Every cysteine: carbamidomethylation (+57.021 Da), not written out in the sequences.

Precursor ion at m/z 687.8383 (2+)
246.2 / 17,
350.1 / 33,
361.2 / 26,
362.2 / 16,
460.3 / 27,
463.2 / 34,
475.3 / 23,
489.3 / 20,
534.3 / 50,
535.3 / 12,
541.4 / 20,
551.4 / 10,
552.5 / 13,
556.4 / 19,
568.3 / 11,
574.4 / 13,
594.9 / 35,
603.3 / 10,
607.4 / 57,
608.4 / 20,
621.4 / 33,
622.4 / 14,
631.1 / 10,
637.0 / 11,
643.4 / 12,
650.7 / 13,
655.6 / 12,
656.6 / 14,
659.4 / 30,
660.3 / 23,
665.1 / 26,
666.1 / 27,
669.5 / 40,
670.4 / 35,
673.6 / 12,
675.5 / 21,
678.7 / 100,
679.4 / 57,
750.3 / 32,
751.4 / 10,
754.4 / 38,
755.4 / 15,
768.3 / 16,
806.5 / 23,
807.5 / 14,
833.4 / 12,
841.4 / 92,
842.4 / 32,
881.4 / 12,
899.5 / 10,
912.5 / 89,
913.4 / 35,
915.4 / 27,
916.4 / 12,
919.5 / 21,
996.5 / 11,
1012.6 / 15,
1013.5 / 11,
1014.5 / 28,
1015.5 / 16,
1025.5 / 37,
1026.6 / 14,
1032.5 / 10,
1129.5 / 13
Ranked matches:
- DAYLASFFVDAR (0.99)
PTMs: none
Intensity explained: 61%
Bonds covered: 9 of 11
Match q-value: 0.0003
Neutral mass: 1373.662 Da
Cleavage: one end was not made by the enzyme
Order taken from the database: D1-A2, A11-R12
Ions assigned: y2 246.2, b3 350.1, y3 361.2, y4 460.3, b4 463.2, b5 534.3, b5 13C 535.3, y10++ 594.9, b6-H2O 603.3, y5 607.4, y5 13C 608.4, b6 or y11-H2O++ 621.4, precursor-H2O++ 678.7, b7-H2O 750.3, b7-H2O 13C 751.4, y6 754.4, y6 13C 755.4, b7 768.3, y7 841.4, y7 13C 842.4, y8 912.5, y8 13C 913.4, b8 915.4, b8 13C 916.4, b9-H2O 996.5, b9 1014.5, b9 13C 1015.5, y9 1025.5, y9 13C 1026.6, b10 1129.5

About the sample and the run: The sample: run type: standard; material: synthetic tryptic peptide pool. Peptides were fragmented with CID and the spectra were recorded on Orbitrap Fusion ETD. Fragment tolerance: 0.5 m/z. Origin: chemical peptide synthesis.